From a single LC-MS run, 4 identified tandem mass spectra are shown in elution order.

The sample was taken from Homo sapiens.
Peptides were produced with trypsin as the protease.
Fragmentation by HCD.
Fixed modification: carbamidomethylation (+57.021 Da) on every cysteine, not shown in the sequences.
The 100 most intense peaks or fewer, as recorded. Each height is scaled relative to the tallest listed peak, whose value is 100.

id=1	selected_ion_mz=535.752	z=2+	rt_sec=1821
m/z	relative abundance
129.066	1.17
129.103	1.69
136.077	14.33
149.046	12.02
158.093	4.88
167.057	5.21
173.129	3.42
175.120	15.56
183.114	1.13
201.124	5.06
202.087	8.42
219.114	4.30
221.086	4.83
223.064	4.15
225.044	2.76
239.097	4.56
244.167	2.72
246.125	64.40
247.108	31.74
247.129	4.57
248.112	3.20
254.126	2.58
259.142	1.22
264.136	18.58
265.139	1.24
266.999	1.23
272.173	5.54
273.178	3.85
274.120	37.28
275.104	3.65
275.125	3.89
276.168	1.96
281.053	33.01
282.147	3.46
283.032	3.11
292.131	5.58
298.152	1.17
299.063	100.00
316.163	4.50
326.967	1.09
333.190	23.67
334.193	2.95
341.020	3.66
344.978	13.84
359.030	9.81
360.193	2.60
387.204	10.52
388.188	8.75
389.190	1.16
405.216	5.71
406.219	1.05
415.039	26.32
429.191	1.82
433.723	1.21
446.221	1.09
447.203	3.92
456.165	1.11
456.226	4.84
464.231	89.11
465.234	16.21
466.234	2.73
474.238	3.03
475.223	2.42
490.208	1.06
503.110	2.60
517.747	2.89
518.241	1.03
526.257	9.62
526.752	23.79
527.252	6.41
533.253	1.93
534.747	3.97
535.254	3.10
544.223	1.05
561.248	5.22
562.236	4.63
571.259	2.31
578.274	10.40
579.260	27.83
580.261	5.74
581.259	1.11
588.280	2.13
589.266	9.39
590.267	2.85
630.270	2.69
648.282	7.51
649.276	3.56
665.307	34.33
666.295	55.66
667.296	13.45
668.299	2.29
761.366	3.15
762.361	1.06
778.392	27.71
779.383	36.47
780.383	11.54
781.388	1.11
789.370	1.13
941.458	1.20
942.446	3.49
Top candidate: QYLSN[Deamidated]MGTR (prob. 99%)
Formula: C44H71N13O16S
What each peak is: 136.08 (immonium Y), 158.09 (y1-NH3), 173.13 (int LS-CO), 175.12 (y1), 183.11 (int LS-H2O), 201.12 (int LS), 259.14 (y2-NH3), 264.14 (a2), 265.14 (a2 iso1), 274.12 (b2-H2O), 275.10 (b2-NH3), 275.13 (b2-H2O iso1), 276.17 (y2), 292.13 (b2), 316.16 (y3-NH3), 333.19 (y3), 334.19 (y3 iso1), 387.20 (b3-H2O), 388.19 (b3-NH3), 389.19 (b3-NH3 iso1), 405.22 (b3), 406.22 (b3 iso1), 446.22 (y4-H2O), 447.20 (y4-NH3), 464.23 (y4), 465.23 (y4 iso1), 466.23 (y4 iso2), 474.24 (b4-H2O), 475.22 (b4-NH3), 526.75 (precursor-H2O(2+)), 527.25 (precursor-H2O(2+) iso1), 561.25 (y5-H2O), 562.24 (y5-NH3), 579.26 (y5), 580.26 (y5 iso1), 589.27 (b5-H2O), 590.27 (b5-H2O iso1), 648.28 (y6-H2O), 666.30 (y6), 667.30 (y6 iso1), 668.30 (y6 iso2), 761.37 (y7-H2O), 779.38 (y7), 780.38 (y7 iso1), 781.39 (y7 iso2), 942.45 (y8)

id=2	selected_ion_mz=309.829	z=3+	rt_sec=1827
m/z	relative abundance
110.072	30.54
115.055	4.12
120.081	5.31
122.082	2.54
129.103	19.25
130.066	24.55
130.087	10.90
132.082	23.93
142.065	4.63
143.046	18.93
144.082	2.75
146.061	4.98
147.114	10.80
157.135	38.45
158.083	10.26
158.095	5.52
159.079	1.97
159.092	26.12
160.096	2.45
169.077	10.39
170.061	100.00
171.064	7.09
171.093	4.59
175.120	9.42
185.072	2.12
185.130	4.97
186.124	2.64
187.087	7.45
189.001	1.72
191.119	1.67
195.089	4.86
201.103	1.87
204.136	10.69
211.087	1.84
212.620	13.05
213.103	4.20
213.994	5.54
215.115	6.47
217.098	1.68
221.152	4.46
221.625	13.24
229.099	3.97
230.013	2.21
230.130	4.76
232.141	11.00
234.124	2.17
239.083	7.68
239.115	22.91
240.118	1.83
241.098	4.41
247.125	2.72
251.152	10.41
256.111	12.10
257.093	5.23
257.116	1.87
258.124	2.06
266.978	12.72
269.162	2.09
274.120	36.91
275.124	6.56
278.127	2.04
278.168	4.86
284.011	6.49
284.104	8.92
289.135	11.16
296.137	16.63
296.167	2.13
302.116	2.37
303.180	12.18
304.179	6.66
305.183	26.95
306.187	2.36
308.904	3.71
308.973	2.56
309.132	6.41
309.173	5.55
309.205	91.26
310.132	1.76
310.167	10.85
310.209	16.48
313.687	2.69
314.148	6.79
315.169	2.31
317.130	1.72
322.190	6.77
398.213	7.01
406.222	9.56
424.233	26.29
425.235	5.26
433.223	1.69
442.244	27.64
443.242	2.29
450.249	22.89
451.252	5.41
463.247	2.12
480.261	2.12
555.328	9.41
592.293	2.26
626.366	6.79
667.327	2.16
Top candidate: N[Deamidated]WAIHTGK (prob. 99%)
Formula: C42H62N12O12
What each peak is: 110.07 (immonium H), 129.10 (y1-H2O), 130.09 (y1-NH3), 147.11 (y1), 159.09 (immonium W), 160.10 (immonium W iso1), 186.12 (y2-H2O), 204.14 (y2), 212.62 (y4-H2O(2+)), 221.63 (y4(2+)), 269.16 (y5-H2O(2+)), 274.12 (a2), 275.12 (a2 iso1), 278.13 (int HTG-H2O), 278.17 (y5(2+)), 284.10 (b2-H2O), 296.14 (int HTG), 302.12 (b2), 305.18 (y3), 306.19 (y3 iso1), 313.69 (y6(2+)), 322.19 (int AIH), 398.21 (y7-NH3(2+)), 424.23 (y4-H2O), 425.24 (y4-H2O iso1), 442.24 (y4), 555.33 (y5), 626.37 (y6)

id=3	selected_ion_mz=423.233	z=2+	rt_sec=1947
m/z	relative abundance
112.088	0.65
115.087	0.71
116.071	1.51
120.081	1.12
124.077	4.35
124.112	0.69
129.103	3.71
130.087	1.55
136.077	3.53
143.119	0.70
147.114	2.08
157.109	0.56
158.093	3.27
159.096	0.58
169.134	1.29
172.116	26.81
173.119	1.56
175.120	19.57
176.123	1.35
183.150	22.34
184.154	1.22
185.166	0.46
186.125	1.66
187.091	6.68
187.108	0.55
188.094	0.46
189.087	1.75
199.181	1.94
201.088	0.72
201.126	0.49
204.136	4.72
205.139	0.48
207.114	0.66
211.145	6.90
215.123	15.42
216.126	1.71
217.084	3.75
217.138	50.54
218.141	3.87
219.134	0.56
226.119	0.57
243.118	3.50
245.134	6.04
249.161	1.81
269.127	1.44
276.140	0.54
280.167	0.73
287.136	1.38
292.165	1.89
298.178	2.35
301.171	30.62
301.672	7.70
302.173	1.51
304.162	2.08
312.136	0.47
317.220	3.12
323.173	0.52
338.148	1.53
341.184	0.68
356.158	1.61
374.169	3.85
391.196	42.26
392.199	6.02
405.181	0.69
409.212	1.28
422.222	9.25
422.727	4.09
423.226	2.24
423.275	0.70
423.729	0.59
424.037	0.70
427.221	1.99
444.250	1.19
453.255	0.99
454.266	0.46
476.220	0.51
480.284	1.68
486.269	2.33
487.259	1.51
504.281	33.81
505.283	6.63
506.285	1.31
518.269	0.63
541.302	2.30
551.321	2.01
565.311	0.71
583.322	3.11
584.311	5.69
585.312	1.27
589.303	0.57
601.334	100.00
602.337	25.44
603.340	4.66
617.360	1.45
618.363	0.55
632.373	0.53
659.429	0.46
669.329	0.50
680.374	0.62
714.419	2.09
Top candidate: MLPLSER (prob. 99%)
Formula: C36H64N10O11S
What each peak is: 112.09 (immonium R-NH3), 157.11 (y1-H2O), 158.09 (y1-NH3), 159.10 (y1-NH3 iso1), 175.12 (y1), 176.12 (y1 iso1), 183.15 (int LP-CO), 184.15 (int LP-CO iso1), 189.09 (int SE-CO), 201.13 (int LS), 211.15 (int LP), 217.08 (int SE), 217.14 (a2), 218.14 (a2 iso1), 245.13 (b2), 280.17 (int PLS-H2O), 287.14 (y2-NH3), 292.17 (y5-H2O(2+)), 298.18 (int PLS), 301.17 (y5(2+)), 301.67 (y5(2+) iso1), 302.17 (y5(2+) iso2), 304.16 (y2), 374.17 (y3-NH3), 391.20 (y3), 392.20 (y3 iso1), 427.22 (int PLSE), 486.27 (y4-H2O), 487.26 (y4-NH3), 504.28 (y4), 505.28 (y4 iso1), 506.29 (y4 iso2), 583.32 (y5-H2O), 584.31 (y5-NH3), 585.31 (y5-NH3 iso1), 601.33 (y5), 602.34 (y5 iso1), 603.34 (y5 iso2), 714.42 (y6)

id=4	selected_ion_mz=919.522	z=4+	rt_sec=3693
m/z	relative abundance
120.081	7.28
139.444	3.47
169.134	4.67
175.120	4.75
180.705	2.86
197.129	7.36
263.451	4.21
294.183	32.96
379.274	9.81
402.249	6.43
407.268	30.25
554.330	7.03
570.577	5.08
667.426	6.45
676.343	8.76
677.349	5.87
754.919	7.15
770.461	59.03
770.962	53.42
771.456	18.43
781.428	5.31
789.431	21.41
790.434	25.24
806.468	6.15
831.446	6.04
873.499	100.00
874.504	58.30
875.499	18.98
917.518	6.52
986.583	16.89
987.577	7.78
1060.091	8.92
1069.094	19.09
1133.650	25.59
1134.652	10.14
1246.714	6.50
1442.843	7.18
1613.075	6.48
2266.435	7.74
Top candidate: RYLNELKWSFAVATITEIPPVIFLPNFLVQR (prob. 90%)
Formula: C177H272N42O43
What each peak is: 120.08 (immonium F), 169.13 (int PV-CO), 175.12 (y1), 197.13 (int PV), 294.18 (int PPV), 402.25 (y3), 407.27 (int IPPV), 667.43 (int PPVIFL), 676.34 (b5), 677.35 (b5 iso1), 770.46 (y13(2+)), 770.96 (y13(2+) iso1), 789.43 (b6), 831.45 (b14-H2O(2+)), 873.50 (y7), 874.50 (y7 iso1), 875.50 (y7 iso2), 917.52 (b7), 986.58 (y8), 1133.65 (y9), 1134.65 (y9 iso1), 1442.84 (y12)